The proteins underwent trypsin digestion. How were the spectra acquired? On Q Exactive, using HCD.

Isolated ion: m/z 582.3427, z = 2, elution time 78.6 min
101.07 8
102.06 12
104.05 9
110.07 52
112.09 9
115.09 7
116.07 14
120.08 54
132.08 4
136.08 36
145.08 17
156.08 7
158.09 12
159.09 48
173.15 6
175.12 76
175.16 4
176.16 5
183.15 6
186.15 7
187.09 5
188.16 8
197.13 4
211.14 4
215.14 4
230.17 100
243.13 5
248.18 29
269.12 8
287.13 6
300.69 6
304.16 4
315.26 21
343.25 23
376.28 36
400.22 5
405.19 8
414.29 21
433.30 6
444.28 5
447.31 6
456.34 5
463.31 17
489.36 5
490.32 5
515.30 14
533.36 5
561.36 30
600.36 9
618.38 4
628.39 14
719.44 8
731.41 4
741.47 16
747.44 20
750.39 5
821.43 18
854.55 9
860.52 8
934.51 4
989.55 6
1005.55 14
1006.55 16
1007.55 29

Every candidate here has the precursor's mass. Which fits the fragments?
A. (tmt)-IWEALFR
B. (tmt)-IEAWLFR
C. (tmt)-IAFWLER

C
Matched fragment ions of the b and y series: 4 for A, 4 for B and 9 for C.

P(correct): 99%
Identified fragments: 102.06 is imm E; 112.09 is imm R-NH3; 120.08 is imm F; 158.09 is y1-NH3; 159.09 is imm W; 175.12 is y1; 230.17 is tag ion; 287.13 is y2-NH3; 304.16 is y2; 315.26 is a1; 343.25 is b1; 400.22 is y3-NH3; 405.19 is internal AFW; 414.29 is b2; 533.36 is a3; 561.36 is b3; 719.44 is a4; 747.44 is b4; 750.39 is y5; 821.43 is y6; 860.52 is b5